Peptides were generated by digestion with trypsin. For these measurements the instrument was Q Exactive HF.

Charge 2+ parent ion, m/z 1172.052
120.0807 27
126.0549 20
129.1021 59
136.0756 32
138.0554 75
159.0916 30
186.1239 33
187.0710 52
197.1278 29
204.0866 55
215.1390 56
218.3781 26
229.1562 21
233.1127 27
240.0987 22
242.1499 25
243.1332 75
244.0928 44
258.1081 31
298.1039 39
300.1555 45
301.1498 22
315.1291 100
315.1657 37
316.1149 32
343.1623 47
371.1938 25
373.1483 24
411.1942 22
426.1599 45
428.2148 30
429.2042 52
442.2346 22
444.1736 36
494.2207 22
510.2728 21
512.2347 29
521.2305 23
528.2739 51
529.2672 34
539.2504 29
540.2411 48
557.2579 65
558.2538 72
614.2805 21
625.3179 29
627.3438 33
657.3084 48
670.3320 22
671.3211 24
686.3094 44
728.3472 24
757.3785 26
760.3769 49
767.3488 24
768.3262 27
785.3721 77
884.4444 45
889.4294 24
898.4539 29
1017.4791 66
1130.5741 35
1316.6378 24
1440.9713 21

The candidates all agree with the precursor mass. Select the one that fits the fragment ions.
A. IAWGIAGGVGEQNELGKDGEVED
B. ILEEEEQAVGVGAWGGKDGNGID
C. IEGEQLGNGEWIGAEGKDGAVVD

It is C, IEGEQLGNGEWIGAEGKDGAVVD. For the b and y ions, the match counts are 1 for A, 0 for B and 11 for C.

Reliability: highly likely
Matched peaks: 315.1291 internal GEQ; 243.1332 b2; 1017.4791 y11; 557.2579 b5; 215.1390 a2; 429.2042 b4; 760.3769 y8; 343.1623 internal DGAV; 300.1555 b3; 244.0928 internal DGA; 298.1039 internal EGE-H2O; 315.1657 internal EGK; 444.1736 internal EGEQ; 1130.5741 y12; 316.1149 internal EGE; 258.1081 internal GAE; 428.2148 internal GEQL; 159.0916 Imm-W; 539.2504 b5-H2O; 233.1127 y2; 371.1938 internal EQL; 242.1499 internal IGA; 373.1483 internal GEW; 1316.6378 y13; 889.4294 y9; 411.1942 b4-H2O; 301.1498 internal GKD; 240.0987 internal GAE-H2O; 442.2346 y5-H2O; 670.3320 b6